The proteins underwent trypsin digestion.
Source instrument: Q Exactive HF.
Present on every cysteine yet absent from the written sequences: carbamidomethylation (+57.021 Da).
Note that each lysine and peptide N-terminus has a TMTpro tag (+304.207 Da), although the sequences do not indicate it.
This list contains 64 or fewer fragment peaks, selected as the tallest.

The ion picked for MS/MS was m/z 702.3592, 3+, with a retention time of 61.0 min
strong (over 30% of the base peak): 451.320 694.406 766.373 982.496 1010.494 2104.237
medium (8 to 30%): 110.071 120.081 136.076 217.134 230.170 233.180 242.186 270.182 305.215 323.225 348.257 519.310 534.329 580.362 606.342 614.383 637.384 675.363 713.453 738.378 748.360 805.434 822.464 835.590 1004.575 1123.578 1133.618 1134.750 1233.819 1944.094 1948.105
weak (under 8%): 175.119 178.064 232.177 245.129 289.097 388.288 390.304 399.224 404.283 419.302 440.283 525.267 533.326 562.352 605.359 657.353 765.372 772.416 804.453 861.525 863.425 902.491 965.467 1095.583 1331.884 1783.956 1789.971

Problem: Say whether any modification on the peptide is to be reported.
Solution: Modifications to report: none.

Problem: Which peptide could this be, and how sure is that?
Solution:
1. VDSCPFICQGGEK (prob. 99%)

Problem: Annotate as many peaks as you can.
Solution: 120.08 (immonium F), 217.13 (int(PF-CO)), 245.13 (int(PF)), 289.10 (int(CQ)), 305.22 (cleaved tag), 404.28 (b(1)), 451.32 (y(1)), 519.31 (b(2)), 562.35 (y(2)-H2O), 580.36 (y(2)), 606.34 (b(3)), 637.38 (y(3)), 694.41 (y(4)), 738.38 (a(4)), 748.36 (b(4)-H2O), 766.37 (b(4)), 804.45 (y(5)-H2O), 805.43 (y(5)-NH3), 822.46 (y(5)), 863.43 (b(5)), 965.47 (y(6)-NH3), 982.50 (y(6)), 1010.49 (b(6)), 1095.58 (y(7)), 1123.58 (b(7))

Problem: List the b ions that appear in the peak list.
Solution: b1, b2, b3, b4, b5, b6 and b7.

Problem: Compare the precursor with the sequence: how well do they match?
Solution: The m/z calculates to 702.3599, so the error is -1.0 ppm.

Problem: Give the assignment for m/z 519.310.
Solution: The ion observed at m/z 519.310 is b(2). It represents the first 2 residues (VD), charge 1+.